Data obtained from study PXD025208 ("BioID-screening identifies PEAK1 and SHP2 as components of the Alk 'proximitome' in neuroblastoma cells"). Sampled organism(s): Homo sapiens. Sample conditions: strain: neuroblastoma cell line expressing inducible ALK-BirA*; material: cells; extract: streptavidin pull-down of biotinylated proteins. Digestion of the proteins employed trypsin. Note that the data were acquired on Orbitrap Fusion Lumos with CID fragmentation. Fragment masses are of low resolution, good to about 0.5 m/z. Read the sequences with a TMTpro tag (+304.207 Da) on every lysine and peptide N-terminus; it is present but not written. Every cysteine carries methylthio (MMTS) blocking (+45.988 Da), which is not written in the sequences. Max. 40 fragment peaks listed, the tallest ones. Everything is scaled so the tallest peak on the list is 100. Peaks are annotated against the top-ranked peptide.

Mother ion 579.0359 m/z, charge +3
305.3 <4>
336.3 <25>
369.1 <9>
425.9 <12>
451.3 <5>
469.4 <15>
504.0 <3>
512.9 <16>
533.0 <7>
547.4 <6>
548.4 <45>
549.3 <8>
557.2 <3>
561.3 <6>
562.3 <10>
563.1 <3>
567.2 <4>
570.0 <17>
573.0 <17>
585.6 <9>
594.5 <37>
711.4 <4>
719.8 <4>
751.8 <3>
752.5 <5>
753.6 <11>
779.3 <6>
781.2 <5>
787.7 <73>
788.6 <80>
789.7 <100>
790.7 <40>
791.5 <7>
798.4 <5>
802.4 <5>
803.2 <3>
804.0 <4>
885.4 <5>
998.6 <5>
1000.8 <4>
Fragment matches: 548.4: y2; 594.5: b5++; 573.0: precursor-H2O+++; 512.9: b4++; 469.4: b3++; 425.9: b2++; 585.6: b5-H2O++; 369.1: b1++; 549.3: y2 iso1; 885.4: y5; 798.4: y4; 451.3: y1; 998.6: y6; 711.4: y3
Top hit: KLSSYPK, 99%
Modifications: only the fixed ones | Chemical formula: C62[13C]21H138N12[15N]6O20 | Theoretical neutral mass: 1734.0861 Da | Precursor error: -0.2 ppm | Intensity explained: 30% | Backbone bonds with an ion: 6 of 6 | From protein: Protein ELYS (AHCTF1, Q8WYP5) | Species: Homo sapiens | Observed mass: 1734.086 Da